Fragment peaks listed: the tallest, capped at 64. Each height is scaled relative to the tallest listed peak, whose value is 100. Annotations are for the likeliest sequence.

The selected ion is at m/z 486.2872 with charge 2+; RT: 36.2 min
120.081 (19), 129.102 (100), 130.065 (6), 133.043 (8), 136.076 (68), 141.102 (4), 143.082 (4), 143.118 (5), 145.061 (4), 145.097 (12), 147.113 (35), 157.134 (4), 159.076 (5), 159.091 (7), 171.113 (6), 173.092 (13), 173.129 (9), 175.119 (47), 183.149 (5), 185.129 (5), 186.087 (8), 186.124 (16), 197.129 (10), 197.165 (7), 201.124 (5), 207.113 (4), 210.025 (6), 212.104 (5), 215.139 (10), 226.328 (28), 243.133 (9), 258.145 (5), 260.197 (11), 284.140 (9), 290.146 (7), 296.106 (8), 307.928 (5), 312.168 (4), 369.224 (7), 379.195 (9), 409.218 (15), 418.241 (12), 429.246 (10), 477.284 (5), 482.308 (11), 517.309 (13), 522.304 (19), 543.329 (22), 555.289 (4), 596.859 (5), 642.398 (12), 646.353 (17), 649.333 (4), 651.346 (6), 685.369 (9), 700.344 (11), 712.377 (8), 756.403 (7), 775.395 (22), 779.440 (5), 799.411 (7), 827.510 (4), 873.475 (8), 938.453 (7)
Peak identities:
mz,ion
147.113,y1
260.197,y2
543.329,y4
642.398,y5
827.510,y7
145.061,b2
429.246,b5
712.377,b7
129.102,y1-18
312.168,b4-18
477.284,precursor-18^2
159.091,Imm-W
Best candidate: GSGKVPWLK
Confidence in the match: 0.99
Runners-up: nothing close
Mods: none
Formula: C46H74N12O11
Explained intensity: 29%
Bonds covered: 5 of 8
Precursor neutral mass: 970.560 Da
Residues whose order the peaks leave open: G1-S2, G3-K4, P6-W7

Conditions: Sample origin: Rattus norvegicus. Conditions of this sample: strain: Brown Norway; material: visual cortex. Proteolytic enzyme: trypsin. The instrument was Orbitrap Exploris 480.